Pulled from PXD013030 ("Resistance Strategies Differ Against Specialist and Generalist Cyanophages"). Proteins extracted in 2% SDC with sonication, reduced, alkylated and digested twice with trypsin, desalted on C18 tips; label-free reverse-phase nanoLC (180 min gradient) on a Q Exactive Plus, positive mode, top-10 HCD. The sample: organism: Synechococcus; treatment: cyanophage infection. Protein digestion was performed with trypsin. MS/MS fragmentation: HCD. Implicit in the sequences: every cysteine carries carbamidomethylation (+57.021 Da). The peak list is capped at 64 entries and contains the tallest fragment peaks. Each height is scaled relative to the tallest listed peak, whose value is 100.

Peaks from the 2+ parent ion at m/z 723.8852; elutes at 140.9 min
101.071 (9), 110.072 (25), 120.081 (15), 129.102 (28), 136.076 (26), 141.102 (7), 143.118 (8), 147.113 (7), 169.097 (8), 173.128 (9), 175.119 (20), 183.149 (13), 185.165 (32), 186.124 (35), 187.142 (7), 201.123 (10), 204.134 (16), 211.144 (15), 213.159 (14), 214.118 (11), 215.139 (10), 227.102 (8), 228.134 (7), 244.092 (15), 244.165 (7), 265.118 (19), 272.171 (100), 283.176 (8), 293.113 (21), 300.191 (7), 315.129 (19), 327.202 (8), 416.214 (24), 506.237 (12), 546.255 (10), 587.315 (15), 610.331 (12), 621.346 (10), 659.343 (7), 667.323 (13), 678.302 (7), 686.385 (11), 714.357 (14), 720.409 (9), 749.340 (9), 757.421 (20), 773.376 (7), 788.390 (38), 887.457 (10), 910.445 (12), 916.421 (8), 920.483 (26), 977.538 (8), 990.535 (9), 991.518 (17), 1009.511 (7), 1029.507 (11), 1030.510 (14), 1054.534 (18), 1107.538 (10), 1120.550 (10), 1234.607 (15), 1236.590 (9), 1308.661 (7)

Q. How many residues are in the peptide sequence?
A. It has 13 residues.

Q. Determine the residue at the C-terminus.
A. It is arginine (R).

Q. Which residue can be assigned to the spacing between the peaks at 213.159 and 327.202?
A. The difference is 114.043, which corresponds to asparagine (N), residue mass 114.043.

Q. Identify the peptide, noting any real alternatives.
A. LVNEAYAVLSDPR
Estimated confidence: 0.99
Alternatives: none

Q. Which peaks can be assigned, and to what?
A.
- y2, 272.171
- a2, 185.165
- imm. Y, 136.076
- y8, 920.483
- y7, 757.421
- y1, 175.119
- int. NEA, 315.129
- y9, 991.518
- y11, 1234.607
- y5, 587.315
- b2, 213.159
- y6, 686.385
- b3, 327.202
- int. VLS, 300.191